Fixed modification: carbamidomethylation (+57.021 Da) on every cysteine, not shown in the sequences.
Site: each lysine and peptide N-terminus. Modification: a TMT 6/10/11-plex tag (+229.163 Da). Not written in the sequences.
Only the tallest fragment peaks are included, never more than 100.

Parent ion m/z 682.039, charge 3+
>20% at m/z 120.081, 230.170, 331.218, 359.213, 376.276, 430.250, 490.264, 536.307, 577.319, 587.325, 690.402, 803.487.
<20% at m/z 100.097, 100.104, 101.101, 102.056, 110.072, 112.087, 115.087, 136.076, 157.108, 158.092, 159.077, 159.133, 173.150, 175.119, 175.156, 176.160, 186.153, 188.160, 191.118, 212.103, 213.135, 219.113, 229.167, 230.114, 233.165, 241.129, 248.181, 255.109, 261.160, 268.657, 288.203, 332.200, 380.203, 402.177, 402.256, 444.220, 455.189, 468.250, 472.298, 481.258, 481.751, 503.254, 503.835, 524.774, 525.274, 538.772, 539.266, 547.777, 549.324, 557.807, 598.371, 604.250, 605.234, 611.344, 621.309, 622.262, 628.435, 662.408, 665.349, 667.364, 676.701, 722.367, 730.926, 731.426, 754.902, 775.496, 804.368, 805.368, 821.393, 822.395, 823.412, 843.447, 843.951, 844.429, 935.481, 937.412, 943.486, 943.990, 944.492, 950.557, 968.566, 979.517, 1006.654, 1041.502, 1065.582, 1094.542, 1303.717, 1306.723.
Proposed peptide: EAFLLFDRTGECK - 99%
PTMs: only the fixed ones
Formula: C86[13C]8H148N20[15N]2O26S
Theoretical neutral mass: 2043.0865 Da
Intensity explained: 67%
Bonds covered: 12 of 12
Marked peaks: immonium E at 102.056 | immonium R-NH3 at 112.087 | immonium F at 120.081 | internal-TG at 159.077 | internal-AF-CO at 191.118 | internal-AF at 219.113 | cleaved tag at 230.170 | internal-FL-CO at 233.165 | internal-FL at 261.160 | y2++ at 268.657 | a1 at 331.218 | b1 at 359.213 | y1 at 376.276 | a2 at 402.256 | b2 at 430.250 | internal-RTGE at 444.220 | y6-H2O++ at 481.258 | y6-NH3++ at 481.751 | y6++ at 490.264 | y2 at 536.307 | y7-H2O++ at 538.772 | y7-NH3++ at 539.266 | y7++ at 547.777 | a3 at 549.324 | b3 at 577.319 | b8++ at 611.344 | y8++ at 621.309 | a4 at 662.408 | y3 at 665.349 | b4 at 690.402 | y4 at 722.367 | b11++ at 754.902 | a5 at 775.496 | b5 at 803.487 | y5 at 823.412 | y12++ at 843.447 | b6 at 950.557 | y6 at 979.517 | b7 at 1065.582 | y7 at 1094.542

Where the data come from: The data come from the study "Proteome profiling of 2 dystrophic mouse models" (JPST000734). Organism(s): Mus musculus. Sample conditions: strain: C57BL/6 background; material: tibialis anterior muscle; health: mixed: healthy and Duchenne muscular dystrophy models; time: 80 weeks of age; multiplexed genotypes: wild type, mdx, mdx52 (3 mice each); fraction: IEF fraction 48. Enzymatic digestion was performed using trypsin. Note that the data were acquired on Q Exactive with HCD fragmentation.